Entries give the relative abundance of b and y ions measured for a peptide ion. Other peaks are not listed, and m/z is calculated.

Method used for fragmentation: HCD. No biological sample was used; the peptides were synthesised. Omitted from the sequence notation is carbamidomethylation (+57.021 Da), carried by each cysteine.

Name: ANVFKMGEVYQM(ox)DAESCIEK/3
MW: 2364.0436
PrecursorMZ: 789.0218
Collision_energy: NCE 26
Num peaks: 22
147.113 365 y(1)
186.087 709 b(2)
276.155 153 y(2)
285.156 396 b(3)
549.270 131 y(4)
549.726 122 y(9)++
613.755 364 y(10)++
634.311 121 b(11)++
636.302 541 y(5)
695.287 436 y(11)++
707.828 166 b(12)++
765.342 529 b(13)++
765.345 529 y(6)
836.382 831 y(7)
877.424 566 b(8)
951.409 987 y(8)
967.421 310 y(16)++
976.492 999 b(9)
1040.955 472 y(17)++
1098.444 863 y(9)
1139.555 444 b(10)
1226.503 152 y(10)

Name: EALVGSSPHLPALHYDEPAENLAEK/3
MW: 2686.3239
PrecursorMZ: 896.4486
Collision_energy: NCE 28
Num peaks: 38
147.113 93 y(1)
201.087 710 b(2)
276.155 67 y(2)
314.171 742 b(3)
347.193 107 y(3)
413.239 162 b(4)
460.277 47 y(4)
557.293 43 b(6)
574.320 75 y(5)
580.309 44 b(12)++
703.362 43 y(6)
705.380 144 b(14)++
708.326 220 y(12)++
786.912 56 b(15)++
844.426 61 b(16)++
848.912 319 y(15)++
871.452 333 y(8)
878.437 93 b(9)
905.455 102 y(16)++
908.947 109 b(17)++
973.984 71 y(17)++
991.521 119 b(10)
1000.495 172 y(9)
1022.510 449 y(18)++
1057.513 56 b(20)++
1066.026 175 y(19)++
1109.542 191 y(20)++
1114.535 75 b(21)++
1115.521 207 y(10)
1138.053 999 y(21)++
1159.611 47 b(12)
1171.077 49 b(22)++
1187.587 320 y(22)++
1244.129 95 y(23)++
1272.695 79 b(13)
1278.585 218 y(11)
1415.644 75 y(12)
1696.818 157 y(15)

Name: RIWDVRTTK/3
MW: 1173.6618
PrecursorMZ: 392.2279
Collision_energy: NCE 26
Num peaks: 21
147.113 45 y(1)
175.108 2 y(3)++
228.640 5 b(3)++
248.160 5 y(2)
253.158 5 y(4)++
270.192 20 b(2)
302.692 999 y(5)++
349.208 11 y(3)
413.738 19 b(6)++
453.246 3 y(7)++
456.272 14 b(3)
464.262 17 b(7)++
505.309 20 y(4)
509.788 4 y(8)++
514.785 79 b(8)++
571.299 676 b(4)
604.378 9 y(5)
670.367 4 b(5)
719.405 9 y(6)
905.484 5 y(7)
1018.568 1 y(8)

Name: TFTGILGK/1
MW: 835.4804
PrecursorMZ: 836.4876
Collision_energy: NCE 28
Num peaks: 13
147.113 55 y(1)
204.134 188 y(2)
249.123 165 b(2)
317.218 999 y(3)
350.171 83 b(3)
407.193 477 b(4)
430.302 123 y(4)
487.324 312 y(5)
520.277 566 b(5)
588.372 498 y(6)
633.361 232 b(6)
690.382 80 b(7)
735.440 43 y(7)

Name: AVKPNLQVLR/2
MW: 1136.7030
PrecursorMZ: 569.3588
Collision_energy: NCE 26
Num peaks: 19
171.113 29 b(2)
175.119 23 y(1)
288.203 7 y(2)
299.208 25 b(3)
387.271 7 y(3)
396.261 7 b(4)
420.259 47 y(7)++
484.306 458 y(8)++
510.303 3 b(5)
515.330 13 y(4)
533.840 25 y(9)++
623.388 4 b(6)
628.414 8 y(5)
742.457 25 y(6)
751.446 5 b(7)
839.510 999 y(7)
850.515 8 b(8)
963.599 8 b(9)
967.605 63 y(8)

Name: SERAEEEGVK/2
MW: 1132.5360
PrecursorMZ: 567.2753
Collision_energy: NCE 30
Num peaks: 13
147.113 999 y(1)
246.181 81 y(2)
303.203 330 y(3)
373.183 35 b(3)
432.245 222 y(4)
444.688 69 b(8)++
459.238 166 y(8)++
573.263 152 b(5)
702.305 349 b(6)
761.368 52 y(7)
831.348 463 b(7)
888.369 943 b(8)
987.438 855 b(9)

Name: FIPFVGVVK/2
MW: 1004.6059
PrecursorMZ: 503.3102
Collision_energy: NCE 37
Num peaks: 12
147.113 350 y(1)
246.181 392 y(2)
261.160 167 b(2)
324.708 4 y(6)++
345.250 95 y(3)
358.213 52 b(3)
373.234 710 y(7)++
402.271 586 y(4)
501.340 739 y(5)
648.408 747 y(6)
745.461 999 y(7)
858.545 9 y(8)